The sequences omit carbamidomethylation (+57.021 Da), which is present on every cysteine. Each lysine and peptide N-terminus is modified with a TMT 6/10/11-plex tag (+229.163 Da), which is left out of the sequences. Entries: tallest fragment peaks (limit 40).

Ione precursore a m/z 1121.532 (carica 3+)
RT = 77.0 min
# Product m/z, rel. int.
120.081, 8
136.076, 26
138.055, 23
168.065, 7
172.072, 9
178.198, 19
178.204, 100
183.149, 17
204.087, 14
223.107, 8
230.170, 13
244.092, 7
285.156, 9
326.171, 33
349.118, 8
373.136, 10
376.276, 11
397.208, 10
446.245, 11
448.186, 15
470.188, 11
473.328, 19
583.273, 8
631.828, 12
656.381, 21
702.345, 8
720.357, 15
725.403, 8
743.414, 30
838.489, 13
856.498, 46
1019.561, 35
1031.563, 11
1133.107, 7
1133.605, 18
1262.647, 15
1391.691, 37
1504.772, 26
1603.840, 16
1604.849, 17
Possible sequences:
1. ESPLSLYNEELVSM[Oxidation]NVQGDYEPIDATGF - 90%
Modifications: oxidation on M14 | Formula: C145[13C]4H225N32[15N]O53S | Share of listed intensity explained: 63% | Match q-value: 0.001 | Taxon: Mus musculus | Peptide ends: one end was not made by the enzyme
Annotation:
F immonium: 120.081
Y immonium: 136.076
y2: 223.107
tag ion: 230.170
internal NE: 244.092
internal VQG: 285.156
internal PID: 326.171
internal SM[Oxidation]N: 349.118
internal NEE: 373.136
internal PIDA: 397.208
b2: 446.245
internal VSM[Oxidation]N: 448.186
b4: 656.381
y7-H2O: 702.345
y7: 720.357
b5-H2O: 725.403
b5: 743.414
b6-H2O: 838.489
b6: 856.498
b7: 1019.561
b8: 1133.605
b9: 1262.647
b10: 1391.691
b11: 1504.772
b12: 1603.840
b12 13C: 1604.849

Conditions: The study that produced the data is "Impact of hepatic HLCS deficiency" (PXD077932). Sampled organism(s): Mus musculus. Experimental condition: run type: fraction series; material: liver; genotype: Hlcs floxed; time: 24 h fasted; tmt mix: eGFP-injected control and iCre-injected Hlcs liver knockout; fraction: 18. The peptides come from proteins digested with trypsin. Recorded with HCD fragmentation (instrument: Orbitrap Fusion Lumos).